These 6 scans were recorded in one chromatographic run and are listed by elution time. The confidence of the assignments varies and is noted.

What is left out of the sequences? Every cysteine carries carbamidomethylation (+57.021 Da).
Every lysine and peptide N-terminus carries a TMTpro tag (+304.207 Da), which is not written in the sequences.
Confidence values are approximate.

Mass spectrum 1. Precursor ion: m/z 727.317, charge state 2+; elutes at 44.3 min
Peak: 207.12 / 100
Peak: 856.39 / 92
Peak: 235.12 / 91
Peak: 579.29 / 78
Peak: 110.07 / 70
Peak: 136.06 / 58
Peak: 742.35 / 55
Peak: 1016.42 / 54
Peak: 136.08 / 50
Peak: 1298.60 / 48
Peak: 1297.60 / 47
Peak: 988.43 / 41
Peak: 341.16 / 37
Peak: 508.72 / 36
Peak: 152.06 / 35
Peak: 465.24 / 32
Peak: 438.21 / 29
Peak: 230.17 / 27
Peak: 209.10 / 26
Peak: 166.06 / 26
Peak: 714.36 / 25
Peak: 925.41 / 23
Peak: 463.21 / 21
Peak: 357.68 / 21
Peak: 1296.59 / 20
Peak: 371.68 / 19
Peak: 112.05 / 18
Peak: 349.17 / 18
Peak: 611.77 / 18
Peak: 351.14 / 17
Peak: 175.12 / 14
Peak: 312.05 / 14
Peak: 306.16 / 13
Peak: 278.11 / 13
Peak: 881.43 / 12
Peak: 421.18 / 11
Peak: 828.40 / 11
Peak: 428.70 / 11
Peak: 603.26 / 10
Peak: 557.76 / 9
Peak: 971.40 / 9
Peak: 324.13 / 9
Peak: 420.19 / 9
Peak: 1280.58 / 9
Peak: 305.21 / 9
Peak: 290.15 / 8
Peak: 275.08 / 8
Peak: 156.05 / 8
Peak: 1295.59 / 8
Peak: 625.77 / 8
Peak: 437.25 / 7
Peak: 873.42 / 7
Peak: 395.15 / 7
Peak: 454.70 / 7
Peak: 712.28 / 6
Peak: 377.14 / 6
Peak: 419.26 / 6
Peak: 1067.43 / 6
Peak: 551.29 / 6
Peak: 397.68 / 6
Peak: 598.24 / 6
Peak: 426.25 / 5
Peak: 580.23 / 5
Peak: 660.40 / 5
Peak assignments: 110.07 is imm H | 136.08 is imm Y | 305.21 is cleaved tag | 306.16 is int(PHA) | 324.13 is y3-NH3 | 341.16 is y3 | 395.15 is int(CPH) | 421.18 is y4-NH3 | 437.25 is a1 | 438.21 is y4 | 465.24 is b1 | 551.29 is a2 | 579.29 is b2 | 598.24 is y5 | 625.77 is b7++ | 712.28 is y6 | 714.36 is a3 | 742.35 is b3 | 828.40 is a4 | 856.39 is b4 | 988.43 is a5 | 1016.42 is b5
Leading candidate: CNYNCPHAN
ID confidence: 99%

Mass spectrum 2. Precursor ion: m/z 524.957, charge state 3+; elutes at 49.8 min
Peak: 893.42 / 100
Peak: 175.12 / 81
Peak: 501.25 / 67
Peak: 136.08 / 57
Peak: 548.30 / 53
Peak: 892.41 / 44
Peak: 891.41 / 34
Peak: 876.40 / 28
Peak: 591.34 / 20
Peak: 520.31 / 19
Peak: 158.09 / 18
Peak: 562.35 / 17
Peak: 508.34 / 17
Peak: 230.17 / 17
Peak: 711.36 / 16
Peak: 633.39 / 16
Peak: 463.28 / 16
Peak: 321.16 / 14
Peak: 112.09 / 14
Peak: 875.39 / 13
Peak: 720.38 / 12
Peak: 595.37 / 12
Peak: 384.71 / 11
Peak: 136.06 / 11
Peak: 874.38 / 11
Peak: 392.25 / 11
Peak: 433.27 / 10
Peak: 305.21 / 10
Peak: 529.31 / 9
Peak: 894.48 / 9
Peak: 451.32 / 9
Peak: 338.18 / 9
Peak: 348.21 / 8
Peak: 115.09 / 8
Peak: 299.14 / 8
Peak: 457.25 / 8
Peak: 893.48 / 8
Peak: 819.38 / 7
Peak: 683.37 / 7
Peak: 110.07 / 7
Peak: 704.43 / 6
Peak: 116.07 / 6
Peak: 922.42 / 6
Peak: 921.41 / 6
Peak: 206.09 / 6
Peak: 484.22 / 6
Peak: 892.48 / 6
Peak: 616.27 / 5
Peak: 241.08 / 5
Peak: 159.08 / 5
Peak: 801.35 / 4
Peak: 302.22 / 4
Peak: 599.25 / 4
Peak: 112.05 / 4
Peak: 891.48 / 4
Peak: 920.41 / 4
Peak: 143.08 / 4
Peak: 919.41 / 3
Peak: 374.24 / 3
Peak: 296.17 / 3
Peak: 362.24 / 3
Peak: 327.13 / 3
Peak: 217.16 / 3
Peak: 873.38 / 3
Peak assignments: 305.21 is cleaved tag | 392.25 is b1 | 451.32 is y1 | 508.34 is y2 | 520.31 is b2 | 591.34 is b3 | 595.37 is y3 | 720.38 is b4
Leading candidate: SQAEEGASGK picked at isotope +1
ID confidence: 90%

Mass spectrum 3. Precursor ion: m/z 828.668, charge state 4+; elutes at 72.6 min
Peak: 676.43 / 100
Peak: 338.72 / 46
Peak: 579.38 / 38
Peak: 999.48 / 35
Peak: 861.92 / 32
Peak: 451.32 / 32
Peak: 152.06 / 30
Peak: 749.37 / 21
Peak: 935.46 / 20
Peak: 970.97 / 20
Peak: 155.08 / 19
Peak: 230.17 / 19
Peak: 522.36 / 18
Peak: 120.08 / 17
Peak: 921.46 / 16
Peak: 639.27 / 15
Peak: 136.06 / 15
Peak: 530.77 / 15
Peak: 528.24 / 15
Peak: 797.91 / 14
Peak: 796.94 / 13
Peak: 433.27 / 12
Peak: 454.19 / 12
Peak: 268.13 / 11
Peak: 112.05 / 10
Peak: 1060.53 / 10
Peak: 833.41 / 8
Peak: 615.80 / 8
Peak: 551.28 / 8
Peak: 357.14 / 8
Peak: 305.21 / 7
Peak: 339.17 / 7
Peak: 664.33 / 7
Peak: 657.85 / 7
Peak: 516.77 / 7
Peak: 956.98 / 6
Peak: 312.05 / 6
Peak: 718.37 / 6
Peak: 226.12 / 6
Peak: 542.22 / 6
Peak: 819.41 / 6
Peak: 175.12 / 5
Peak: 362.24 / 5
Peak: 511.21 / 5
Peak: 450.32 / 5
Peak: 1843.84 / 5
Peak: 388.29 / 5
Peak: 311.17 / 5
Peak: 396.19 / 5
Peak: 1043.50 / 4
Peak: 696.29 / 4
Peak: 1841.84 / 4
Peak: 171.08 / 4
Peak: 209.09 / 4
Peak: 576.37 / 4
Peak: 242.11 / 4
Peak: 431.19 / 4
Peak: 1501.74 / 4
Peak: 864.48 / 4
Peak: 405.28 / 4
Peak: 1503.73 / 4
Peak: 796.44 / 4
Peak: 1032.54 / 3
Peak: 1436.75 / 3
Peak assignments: 120.08 is imm F | 155.08 is int(GP) | 171.08 is int(P[+15.9949]G) | 226.12 is int(QP) | 242.11 is int(AP[+15.9949]G) | 268.13 is int(P[+15.9949]GP) | 305.21 is cleaved tag | 338.72 is y4++ | 339.17 is int(P[+15.9949]GPA) | 357.14 is int(AP[+15.9949]GD) | 362.24 is b1 | 396.19 is int(P[+15.9949]GPAG) | 405.28 is a2 | 433.27 is b2 | 451.32 is y1 | 454.19 is int(PP[+15.9949]GAD) | 511.21 is int(PP[+15.9949]GADG) | 522.36 is y2 | 530.77 is b8++ | 542.22 is int(P[+15.9949]GADGQ) | 579.38 is y3 | 615.80 is b10++ | 657.85 is y11++ | 664.33 is b11++ | 676.43 is y4 | 718.37 is b5 | 749.37 is b13++ | 833.41 is b15++ | 861.92 is b16++ | 935.46 is b17++ | 970.97 is b18++ | 999.48 is b19++ | 1032.54 is a8 | 1043.50 is b8-NH3 | 1060.53 is b8
Leading candidate: GAP[+15.9949]GDRGEP[+15.9949]GPP[+15.9949]GPAGFAGPP[+15.9949]GADGQPGAK
ID confidence: 65%
Also possible: none of these (35%)

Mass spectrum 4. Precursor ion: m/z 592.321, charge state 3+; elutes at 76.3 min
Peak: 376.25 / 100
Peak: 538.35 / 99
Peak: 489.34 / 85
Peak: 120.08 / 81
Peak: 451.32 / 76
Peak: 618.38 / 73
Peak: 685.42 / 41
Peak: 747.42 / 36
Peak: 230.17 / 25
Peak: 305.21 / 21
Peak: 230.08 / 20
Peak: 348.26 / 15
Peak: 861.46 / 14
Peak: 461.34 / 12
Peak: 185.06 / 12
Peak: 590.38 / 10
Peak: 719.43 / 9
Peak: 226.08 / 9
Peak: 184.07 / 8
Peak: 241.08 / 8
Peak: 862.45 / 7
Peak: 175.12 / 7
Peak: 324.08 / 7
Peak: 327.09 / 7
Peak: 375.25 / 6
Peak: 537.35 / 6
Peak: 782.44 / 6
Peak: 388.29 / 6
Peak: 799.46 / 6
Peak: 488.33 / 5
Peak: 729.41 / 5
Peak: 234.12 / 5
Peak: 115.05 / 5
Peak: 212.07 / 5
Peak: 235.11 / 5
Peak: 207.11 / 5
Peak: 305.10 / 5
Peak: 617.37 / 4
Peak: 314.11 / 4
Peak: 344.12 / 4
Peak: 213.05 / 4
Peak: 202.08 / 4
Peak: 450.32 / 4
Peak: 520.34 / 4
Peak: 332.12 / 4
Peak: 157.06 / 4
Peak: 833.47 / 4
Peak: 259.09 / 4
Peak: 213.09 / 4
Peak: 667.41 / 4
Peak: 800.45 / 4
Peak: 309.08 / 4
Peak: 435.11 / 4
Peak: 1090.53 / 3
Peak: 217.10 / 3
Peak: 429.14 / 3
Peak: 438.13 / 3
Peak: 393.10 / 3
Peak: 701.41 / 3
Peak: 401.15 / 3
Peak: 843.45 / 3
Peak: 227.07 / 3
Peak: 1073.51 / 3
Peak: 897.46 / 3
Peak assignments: 120.08 is imm F | 202.08 is int(NN[+0.9840]-CO) | 207.11 is int(FS-CO) | 217.10 is int(FS-H2O) | 230.08 is int(NN[+0.9840]) | 235.11 is int(FS) | 241.08 is int(EE-H2O) | 259.09 is int(EE) | 305.21 is cleaved tag | 344.12 is int(NN[+0.9840]N) | 348.26 is a1 | 376.25 is b1 | 451.32 is y1 | 461.34 is a2 | 489.34 is b2 | 520.34 is y2-H2O | 538.35 is y2 | 590.38 is a3 | 618.38 is b3 | 667.41 is y3-H2O | 685.42 is y3 | 719.43 is a4 | 729.41 is b4-H2O | 747.42 is b4 | 782.44 is y4-NH3 | 799.46 is y4 | 833.47 is a5 | 843.45 is b5-H2O | 861.46 is b5 | 897.46 is y5-NH3 | 1073.51 is b7-NH3 | 1090.53 is b7
Leading candidate: AIEENN[+0.9840]NFSK
ID confidence: 35%
Also possible: ALEENN[+0.9840]NFSK (35%); AIEENNN[+0.9840]FSK (30%)

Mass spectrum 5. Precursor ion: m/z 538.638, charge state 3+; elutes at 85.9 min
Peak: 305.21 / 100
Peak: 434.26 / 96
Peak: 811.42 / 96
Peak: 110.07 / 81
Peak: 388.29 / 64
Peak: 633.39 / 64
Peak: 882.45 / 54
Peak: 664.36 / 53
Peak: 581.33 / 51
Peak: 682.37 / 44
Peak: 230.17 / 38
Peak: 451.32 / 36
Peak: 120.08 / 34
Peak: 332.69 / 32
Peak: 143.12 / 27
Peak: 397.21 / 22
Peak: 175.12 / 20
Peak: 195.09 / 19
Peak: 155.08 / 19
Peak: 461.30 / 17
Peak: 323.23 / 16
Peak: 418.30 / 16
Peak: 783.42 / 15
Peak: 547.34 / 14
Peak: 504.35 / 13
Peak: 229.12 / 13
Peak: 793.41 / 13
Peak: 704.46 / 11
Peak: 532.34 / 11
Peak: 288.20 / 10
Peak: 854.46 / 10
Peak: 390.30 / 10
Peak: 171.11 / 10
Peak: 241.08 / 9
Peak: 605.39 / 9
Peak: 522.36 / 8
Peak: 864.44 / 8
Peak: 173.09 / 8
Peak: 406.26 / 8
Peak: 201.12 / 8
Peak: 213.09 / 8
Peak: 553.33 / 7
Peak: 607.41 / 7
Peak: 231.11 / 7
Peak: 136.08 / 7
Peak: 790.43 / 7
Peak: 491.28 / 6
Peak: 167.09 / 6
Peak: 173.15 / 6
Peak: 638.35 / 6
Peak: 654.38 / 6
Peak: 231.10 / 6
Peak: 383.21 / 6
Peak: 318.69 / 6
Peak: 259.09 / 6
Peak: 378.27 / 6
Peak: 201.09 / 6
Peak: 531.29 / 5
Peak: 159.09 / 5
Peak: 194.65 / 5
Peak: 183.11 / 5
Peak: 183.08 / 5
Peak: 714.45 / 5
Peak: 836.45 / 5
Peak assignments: 120.08 is imm F | 143.12 is int(AV-CO) | 155.08 is int(E[-18.0106]A-CO) | 171.11 is int(AV) | 173.09 is int(EA-CO) | 183.08 is int(E[-18.0106]A) | 201.09 is int(EA) | 213.09 is int(TE-H2O) | 231.10 is int(TE) | 305.21 is cleaved tag | 406.26 is a1 | 434.26 is b1 | 451.32 is y1 | 504.35 is y2-H2O | 522.36 is y2 | 553.33 is a2 | 581.33 is b2 | 633.39 is y3 | 654.38 is a3 | 664.36 is b3-H2O | 682.37 is b3 | 714.45 is y4-H2O | 783.42 is a4 | 793.41 is b4-H2O | 811.42 is b4 | 854.46 is a5 | 864.44 is b5-H2O | 882.45 is b5
Leading candidate: EFTEAVE[-18.0106]AK
ID confidence: 85%
Also possible: none of these (15%)

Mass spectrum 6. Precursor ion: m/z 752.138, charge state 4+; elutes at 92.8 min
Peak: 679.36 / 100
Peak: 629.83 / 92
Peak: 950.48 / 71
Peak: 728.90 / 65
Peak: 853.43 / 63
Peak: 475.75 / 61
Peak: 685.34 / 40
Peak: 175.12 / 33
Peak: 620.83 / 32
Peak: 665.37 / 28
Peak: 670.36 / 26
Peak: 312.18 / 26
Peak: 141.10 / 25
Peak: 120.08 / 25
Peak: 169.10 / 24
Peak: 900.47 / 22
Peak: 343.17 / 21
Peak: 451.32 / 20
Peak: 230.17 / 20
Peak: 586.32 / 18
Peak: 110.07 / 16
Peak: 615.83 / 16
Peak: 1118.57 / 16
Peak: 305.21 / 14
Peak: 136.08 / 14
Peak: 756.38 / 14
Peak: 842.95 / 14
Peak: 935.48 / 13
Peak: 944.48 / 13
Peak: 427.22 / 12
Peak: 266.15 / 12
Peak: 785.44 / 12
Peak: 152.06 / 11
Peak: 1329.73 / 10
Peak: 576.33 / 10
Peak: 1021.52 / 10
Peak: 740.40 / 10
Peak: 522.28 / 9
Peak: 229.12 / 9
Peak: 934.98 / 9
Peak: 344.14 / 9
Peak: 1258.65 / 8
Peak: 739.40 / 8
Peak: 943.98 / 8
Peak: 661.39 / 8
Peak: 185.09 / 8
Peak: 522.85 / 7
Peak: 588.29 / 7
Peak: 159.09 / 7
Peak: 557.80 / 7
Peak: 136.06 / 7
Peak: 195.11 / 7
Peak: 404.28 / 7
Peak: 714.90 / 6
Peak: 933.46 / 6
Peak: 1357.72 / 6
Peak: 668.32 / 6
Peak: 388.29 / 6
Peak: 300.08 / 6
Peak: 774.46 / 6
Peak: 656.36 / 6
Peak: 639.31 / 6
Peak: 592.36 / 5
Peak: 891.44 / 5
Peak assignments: 110.07 is imm H | 120.08 is imm F | 141.10 is int(PA-CO) | 169.10 is int(PA) | 175.12 is y1 | 185.09 is int(SP) | 195.11 is int(PP) | 229.12 is y5+++ | 266.15 is int(PAP) | 305.21 is cleaved tag | 312.18 is y2 | 343.17 is y5++ | 344.14 is int(LDD) | 427.22 is y7++ | 475.75 is y8++ | 522.28 is b7++ | 557.80 is b8++ | 586.32 is b9++ | 588.29 is y4 | 592.36 is b2 | 620.83 is b10-H2O++ | 629.83 is b10++ | 639.31 is int(PPAPFE) | 668.32 is y5-NH3 | 670.36 is b11-H2O++ | 679.36 is b11++ | 685.34 is y5 | 728.90 is b12++ | 756.38 is y6 | 785.44 is b13++ | 842.95 is b14++ | 853.43 is y7 | 900.47 is b15++ | 933.46 is y8-NH3 | 934.98 is b16-H2O++ | 935.48 is b16-H2O++ 13C | 943.98 is b16++ | 944.48 is b16++ 13C | 950.48 is y8 | 1021.52 is y9 | 1118.57 is y10 | 1258.65 is b10 | 1329.73 is a11 | 1357.72 is b11
Leading candidate: RMPPGAEAGSVVLDDSPAPPAPFEHR picked at isotope +1
ID confidence: 99%

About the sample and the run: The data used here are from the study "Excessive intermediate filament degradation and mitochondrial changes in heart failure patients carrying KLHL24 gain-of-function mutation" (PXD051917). This sample is of Homo sapiens origin. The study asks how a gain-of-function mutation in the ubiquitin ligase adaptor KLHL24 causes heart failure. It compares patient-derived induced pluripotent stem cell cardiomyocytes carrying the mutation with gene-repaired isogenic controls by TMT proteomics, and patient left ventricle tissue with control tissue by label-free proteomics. Protein cleavage by trypsin. Note that the data were acquired on Orbitrap Exploris 480 with HCD fragmentation.